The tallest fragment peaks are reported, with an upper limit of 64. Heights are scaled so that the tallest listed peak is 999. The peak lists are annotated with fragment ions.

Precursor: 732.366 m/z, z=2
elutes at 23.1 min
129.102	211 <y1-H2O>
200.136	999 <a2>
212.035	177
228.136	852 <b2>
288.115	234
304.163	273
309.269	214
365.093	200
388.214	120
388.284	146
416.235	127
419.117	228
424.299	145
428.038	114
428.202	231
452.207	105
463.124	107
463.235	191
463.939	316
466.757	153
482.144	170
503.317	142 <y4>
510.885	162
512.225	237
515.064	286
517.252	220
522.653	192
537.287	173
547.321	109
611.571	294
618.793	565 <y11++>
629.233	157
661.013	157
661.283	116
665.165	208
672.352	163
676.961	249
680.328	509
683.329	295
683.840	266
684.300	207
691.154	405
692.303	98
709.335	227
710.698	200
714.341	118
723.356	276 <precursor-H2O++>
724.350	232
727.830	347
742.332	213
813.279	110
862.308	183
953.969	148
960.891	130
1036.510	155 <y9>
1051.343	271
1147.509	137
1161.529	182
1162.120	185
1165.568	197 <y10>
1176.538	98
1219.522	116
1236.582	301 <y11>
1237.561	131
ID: NLAESTTEDDLKK
P(correct): 0.90
Modifications: none
Formula: C60H102N16O26
Explained intensity: 26%
Bonds covered: 4 of 12

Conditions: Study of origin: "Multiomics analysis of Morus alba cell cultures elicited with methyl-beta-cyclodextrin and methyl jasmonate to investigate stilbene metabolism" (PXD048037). Sample organism: Morus alba. Cleavage enzyme: trypsin. The peptide ions were fragmented by CID; the mass spectrometer was 6550 iFunnel Q-TOF LC/MS.